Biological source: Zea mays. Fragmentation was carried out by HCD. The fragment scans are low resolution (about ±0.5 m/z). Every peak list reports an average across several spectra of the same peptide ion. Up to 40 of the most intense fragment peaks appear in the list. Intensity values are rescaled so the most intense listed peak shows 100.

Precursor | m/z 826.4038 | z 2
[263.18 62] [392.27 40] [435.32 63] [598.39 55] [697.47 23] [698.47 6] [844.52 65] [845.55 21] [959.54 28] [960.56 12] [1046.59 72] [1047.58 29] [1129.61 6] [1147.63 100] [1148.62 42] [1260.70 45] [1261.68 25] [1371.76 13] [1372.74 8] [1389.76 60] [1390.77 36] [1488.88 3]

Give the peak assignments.
y3 +PYR: 435.32
y4 +Y: 598.39
y5 +V: 697.47
y6 +F: 844.52
y7 +D: 959.54
y8 +S: 1046.59
y9 +T: 1147.63
y10 +L: 1260.70
y11 +E: 1389.76
y12 +V: 1488.88
b2 +YV: 263.18
b3 +E: 392.27
y9-H2O: 1129.61
y11-H2O: 1371.76
y5 isotope: 698.47
y6 isotope: 845.55
y7 isotope: 960.56
y8 isotope: 1047.58
y9 isotope: 1148.62
y10 isotope: 1261.68
y11 isotope: 1390.77

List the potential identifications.
YVELTSDFVYPYR (confident)